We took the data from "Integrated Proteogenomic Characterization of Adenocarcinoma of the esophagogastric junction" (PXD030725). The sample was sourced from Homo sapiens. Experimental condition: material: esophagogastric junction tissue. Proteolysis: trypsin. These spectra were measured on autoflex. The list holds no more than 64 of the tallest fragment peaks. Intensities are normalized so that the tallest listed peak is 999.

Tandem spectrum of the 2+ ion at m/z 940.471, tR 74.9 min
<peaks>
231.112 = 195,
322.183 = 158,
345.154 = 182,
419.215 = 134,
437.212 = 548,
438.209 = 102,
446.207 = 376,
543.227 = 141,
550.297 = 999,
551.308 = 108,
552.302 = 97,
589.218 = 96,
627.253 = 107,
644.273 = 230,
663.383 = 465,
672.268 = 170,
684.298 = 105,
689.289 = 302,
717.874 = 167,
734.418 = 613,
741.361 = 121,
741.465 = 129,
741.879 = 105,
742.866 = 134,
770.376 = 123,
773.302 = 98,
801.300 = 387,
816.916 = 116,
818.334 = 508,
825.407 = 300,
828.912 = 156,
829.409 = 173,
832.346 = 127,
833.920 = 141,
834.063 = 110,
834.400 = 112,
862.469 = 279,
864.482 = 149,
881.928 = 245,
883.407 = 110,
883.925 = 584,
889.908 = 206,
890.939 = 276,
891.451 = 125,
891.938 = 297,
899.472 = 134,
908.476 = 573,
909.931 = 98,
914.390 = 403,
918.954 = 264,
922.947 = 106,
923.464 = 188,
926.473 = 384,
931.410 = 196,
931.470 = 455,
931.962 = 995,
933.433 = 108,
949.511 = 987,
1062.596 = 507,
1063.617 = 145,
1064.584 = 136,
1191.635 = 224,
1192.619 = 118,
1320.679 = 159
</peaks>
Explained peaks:
231.112 → b2
322.183 → y2
345.154 → b3
437.212 → y3
446.207 → b4
543.227 → b5-NH3
550.297 → y4
663.383 → y5
672.268 → b6-NH3
689.289 → b6
717.874 → y12++
734.418 → y6
801.300 → b7-NH3
818.334 → b7
825.407 → y14++
862.469 → y7
881.928 → y15-H2O++
890.939 → y15++
914.390 → b8-NH3
931.410 → b8
931.470 → prec-H2O++
931.962 → prec-NH3++
949.511 → y8
1062.596 → y9
1191.635 → y10
1320.679 → y11
First choice: VMNTNEEISQAILDFR
Certainty: 0.99
Lower-ranked matches: none in contention
Chemical formula: C80H130N22O28S | Calculated monoisotopic mass: 1878.9146 Da | Explained intensity: 62% | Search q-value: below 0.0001 | From protein: Pirin (PIR, O00625) | Taxon: Homo sapiens | Specificity: one end was not made by the enzyme